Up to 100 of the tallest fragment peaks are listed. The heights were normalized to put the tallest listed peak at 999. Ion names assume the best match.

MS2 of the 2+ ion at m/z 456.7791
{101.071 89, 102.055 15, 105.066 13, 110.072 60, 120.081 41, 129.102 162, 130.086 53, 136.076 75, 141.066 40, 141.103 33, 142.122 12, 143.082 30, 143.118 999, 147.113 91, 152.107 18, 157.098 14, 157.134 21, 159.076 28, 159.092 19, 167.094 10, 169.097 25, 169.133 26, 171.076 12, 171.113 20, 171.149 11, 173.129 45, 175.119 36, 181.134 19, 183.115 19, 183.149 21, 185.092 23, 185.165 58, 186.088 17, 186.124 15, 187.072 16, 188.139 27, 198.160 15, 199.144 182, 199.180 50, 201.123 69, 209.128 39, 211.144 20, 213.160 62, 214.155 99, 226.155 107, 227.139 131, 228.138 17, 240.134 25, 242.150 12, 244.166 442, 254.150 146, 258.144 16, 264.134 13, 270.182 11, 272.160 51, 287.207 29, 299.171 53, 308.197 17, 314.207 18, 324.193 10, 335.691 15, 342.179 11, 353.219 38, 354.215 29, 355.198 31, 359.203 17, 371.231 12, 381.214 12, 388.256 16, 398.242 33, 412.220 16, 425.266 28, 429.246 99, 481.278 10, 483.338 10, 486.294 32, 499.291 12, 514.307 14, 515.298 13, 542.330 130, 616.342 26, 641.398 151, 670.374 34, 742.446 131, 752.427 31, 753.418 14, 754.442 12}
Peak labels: y1 (147.113); y2 (244.166); y4 (429.246); y5 (542.330); y6 (641.398); y7 (742.446); b1 (171.113); b2 (272.160); b3 (371.231); y1-H2O (129.102); y1-NH3 (130.086); y2-H2O (226.155); y2-NH3 (227.139); y3-H2O (354.215); y3-NH3 (355.198); y4-NH3 (412.220); b2-H2O (254.150); b3-H2O (353.219); a1 (143.118); int. TV-CO (173.129); int. TV-H2O (183.115); int. VL-CO (185.165); int. GQ (186.088); int. TV (201.123); int. VL (213.160); int. VLG (270.182); int. LGQ (299.171); int. TVL (314.207); int. VLGQ (398.242); Q immonium (101.071)
Suggested sequence: [Carbamidomethyl]-LTVLGQPK
P(correct): 90%
Also possible: none
Molecular formula: C41H73N11O12
Intensity explained: 69%
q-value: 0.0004
Observed mass: 911.544 Da

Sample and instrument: Proteins were digested with trypsin. Instrument: Q Exactive HF (fragmentation by HCD).